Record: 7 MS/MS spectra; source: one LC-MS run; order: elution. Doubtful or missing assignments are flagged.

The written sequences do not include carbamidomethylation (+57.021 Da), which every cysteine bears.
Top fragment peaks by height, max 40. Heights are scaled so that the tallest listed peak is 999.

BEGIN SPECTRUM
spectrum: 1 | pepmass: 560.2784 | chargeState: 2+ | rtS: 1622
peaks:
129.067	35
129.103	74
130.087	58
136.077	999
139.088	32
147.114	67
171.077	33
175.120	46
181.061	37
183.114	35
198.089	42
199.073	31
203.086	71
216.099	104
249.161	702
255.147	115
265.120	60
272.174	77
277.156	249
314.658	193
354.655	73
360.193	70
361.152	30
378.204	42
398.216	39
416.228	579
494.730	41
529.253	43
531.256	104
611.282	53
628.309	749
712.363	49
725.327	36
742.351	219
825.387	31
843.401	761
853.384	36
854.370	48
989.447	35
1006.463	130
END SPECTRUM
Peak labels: 175.12 [y1+]; 272.17 [y2+]; 416.23 [y4+]; 531.26 [y5+]; 628.31 [y6+]; 314.66 [y6++]; 742.35 [y7+]; 843.40 [y8+]; 1006.46 [y9+]; 277.16 [b2+]; 378.20 [b3+]; 255.15 [y2-NH3+]; 398.22 [y4-H2O+]; 611.28 [y6-NH3+]; 725.33 [y7-NH3+]; 825.39 [y8-H2O+]; 989.45 [y9-NH3+]; 494.73 [y9-H2O++]; 360.19 [b3-H2O+]; 249.16 [a2+]; 198.09 [int. TN-H2O]; 216.10 [int. TN]; 265.12 [int. YT]; 136.08 [immonium Y]
Call: IYTNPDGSPR (high)
Precursor error: +5.9 ppm | Matched intensity: 88% | Cleavages seen: 8 of 9

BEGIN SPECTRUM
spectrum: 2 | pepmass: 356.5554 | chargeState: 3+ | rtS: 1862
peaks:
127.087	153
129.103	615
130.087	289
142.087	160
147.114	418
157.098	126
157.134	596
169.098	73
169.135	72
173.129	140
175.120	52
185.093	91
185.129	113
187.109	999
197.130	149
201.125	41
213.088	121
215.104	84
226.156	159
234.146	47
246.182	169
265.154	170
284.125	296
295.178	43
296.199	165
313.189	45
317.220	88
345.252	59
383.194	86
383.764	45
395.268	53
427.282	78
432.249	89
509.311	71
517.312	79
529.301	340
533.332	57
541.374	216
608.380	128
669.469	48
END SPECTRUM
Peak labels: 147.11 [y1+]; 246.18 [y2+]; 345.25 [y3+]; 173.13 [y3++]; 541.37 [y5+]; 669.47 [y6+]; 383.76 [y7++]; 427.28 [y8++]; 215.10 [b2+]; 129.10 [y1-H2O+]; 130.09 [y1-NH3+]; 284.13 [b3-H2O+]; 187.11 [a2+]; 157.10 [int. SP-CO]; 169.14 [int. PV-CO]; 185.09 [int. SP]; 197.13 [int. PV]; 226.16 [int. PK]; 295.18 [int. SPK-H2O]; 296.20 [int. PVV]; 313.19 [int. SPK]; 395.27 [int. PVVV]
Call: DVSPKPVVVK (high)
Precursor error: +5.4 ppm | Matched intensity: 64% | Cleavages seen: 7 of 9

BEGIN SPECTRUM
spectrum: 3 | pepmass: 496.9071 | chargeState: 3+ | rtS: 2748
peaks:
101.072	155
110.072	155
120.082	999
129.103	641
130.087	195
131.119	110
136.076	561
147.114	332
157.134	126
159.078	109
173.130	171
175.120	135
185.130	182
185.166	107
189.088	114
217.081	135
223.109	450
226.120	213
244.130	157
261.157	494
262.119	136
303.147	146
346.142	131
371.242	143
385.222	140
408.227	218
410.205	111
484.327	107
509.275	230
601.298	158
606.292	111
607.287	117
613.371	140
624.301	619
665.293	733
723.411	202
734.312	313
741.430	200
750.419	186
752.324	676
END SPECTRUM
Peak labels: 147.11 [y1+]; 261.16 [y2+]; 408.23 [y3+]; 509.28 [y4+]; 624.30 [y5+]; 665.29 [b5+]; 752.32 [b6+]; 129.10 [y1-H2O+]; 130.09 [y1-NH3+]; 244.13 [y2-NH3+]; 606.29 [y5-H2O+]; 303.15 [b2-NH3+]; 734.31 [b6-H2O+]; 189.09 [int. TD-CO]; 217.08 [int. TD]; 262.12 [int. FN]; 120.08 [immonium F]; 136.08 [immonium Y]
Call: YRETDSIDTFNK (high)
Precursor error: +6.9 ppm | Matched intensity: 66% | Cleavages seen: 7 of 11

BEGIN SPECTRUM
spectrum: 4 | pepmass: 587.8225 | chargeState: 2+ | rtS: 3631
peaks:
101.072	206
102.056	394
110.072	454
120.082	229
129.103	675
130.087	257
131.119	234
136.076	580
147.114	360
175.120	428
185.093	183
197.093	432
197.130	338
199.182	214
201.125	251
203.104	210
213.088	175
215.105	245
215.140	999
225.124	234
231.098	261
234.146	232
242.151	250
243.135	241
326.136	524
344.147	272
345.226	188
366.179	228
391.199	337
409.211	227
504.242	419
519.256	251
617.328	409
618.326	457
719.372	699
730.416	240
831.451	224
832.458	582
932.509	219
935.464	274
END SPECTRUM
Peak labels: 147.11 [y1+]; 504.24 [y4+]; 617.33 [y5+]; 730.42 [y6+]; 932.51 [y8+]; 243.14 [b2+]; 129.10 [y1-H2O+]; 130.09 [y1-NH3+]; 225.12 [b2-H2O+]; 102.06 [a1+]; 215.14 [a2+]; 101.07 [immonium Q]
Call: ELTTLINQDK (high)
Precursor error: +5.4 ppm | Matched intensity: 34% | Cleavages seen: 5 of 9

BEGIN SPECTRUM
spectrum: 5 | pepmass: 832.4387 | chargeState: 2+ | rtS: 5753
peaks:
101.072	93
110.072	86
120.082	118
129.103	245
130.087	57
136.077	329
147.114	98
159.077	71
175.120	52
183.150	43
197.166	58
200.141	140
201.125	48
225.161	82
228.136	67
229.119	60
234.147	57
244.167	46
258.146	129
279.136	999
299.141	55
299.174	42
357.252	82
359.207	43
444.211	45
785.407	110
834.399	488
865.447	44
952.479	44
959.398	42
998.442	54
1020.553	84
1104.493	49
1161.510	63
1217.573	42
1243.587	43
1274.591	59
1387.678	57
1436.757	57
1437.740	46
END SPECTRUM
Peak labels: 175.12 [y1+]; 359.21 [y3+]; 1020.55 [y9+]; 1436.76 [y13+]; 228.14 [b2+]; 444.21 [b4+]; 200.14 [a2+]; 136.08 [immonium Y]
Call: NIDTSLYNVSVVSPR (fairly high)
Precursor error: +3.1 ppm | Matched intensity: 18% | Cleavages seen: 5 of 14

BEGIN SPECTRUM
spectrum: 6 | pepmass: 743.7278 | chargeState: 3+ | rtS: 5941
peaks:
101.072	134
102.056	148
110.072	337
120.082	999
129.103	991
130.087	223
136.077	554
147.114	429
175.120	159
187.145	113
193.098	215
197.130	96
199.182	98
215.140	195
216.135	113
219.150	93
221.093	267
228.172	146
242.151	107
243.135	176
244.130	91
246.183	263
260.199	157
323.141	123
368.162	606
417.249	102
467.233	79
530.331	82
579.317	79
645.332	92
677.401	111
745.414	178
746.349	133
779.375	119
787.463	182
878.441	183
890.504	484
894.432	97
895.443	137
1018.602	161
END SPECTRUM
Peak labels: 147.11 [y1+]; 260.20 [y2+]; 787.46 [y7+]; 243.14 [b2+]; 129.10 [y1-H2O+]; 130.09 [y1-NH3+]; 878.44 [y17-NH3++]; 215.14 [a2+]; 101.07 [immonium Q]; 102.06 [immonium E]
Call: LETIQLSPGSTSNNPSTLELK (low)

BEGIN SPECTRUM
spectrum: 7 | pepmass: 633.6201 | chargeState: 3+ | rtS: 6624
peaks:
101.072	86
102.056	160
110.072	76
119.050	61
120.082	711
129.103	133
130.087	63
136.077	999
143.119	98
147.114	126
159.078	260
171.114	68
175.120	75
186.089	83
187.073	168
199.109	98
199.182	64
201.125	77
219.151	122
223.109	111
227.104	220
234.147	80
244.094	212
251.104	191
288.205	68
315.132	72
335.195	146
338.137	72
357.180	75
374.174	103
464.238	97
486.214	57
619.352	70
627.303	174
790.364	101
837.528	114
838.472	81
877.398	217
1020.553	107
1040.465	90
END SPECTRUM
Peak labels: 147.11 [y1+]; 234.15 [y2+]; 335.20 [y3+]; 464.24 [y4+]; 627.30 [y5+]; 790.36 [y6+]; 877.40 [y7+]; 1040.47 [y8+]; 187.07 [b2+]; 244.09 [b3+]; 357.18 [b4+]; 129.10 [y1-H2O+]; 130.09 [y1-NH3+]; 159.08 [a2+]; 143.12 [int. GL-CO]; 171.11 [int. GL]; 199.11 [int. EP-CO]; 223.11 [int. YS-CO]; 227.10 [int. EP]; 251.10 [int. YS]; 374.17 [int. PEF]; 102.06 [immonium E]; 120.08 [immonium F]; 136.08 [immonium Y]
Call: DAGLEPEFYSYYETSK (high)
Precursor error: +6.7 ppm | Matched intensity: 79% | Cleavages seen: 11 of 15

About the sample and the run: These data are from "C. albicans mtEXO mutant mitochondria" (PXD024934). The sample was obtained from Candida albicans. Conditions of this sample: material: isolated mitochondria; extract: FASP trypsin digest. Enzyme: trypsin. Instrument: LTQ Orbitrap Elite; fragmentation: HCD.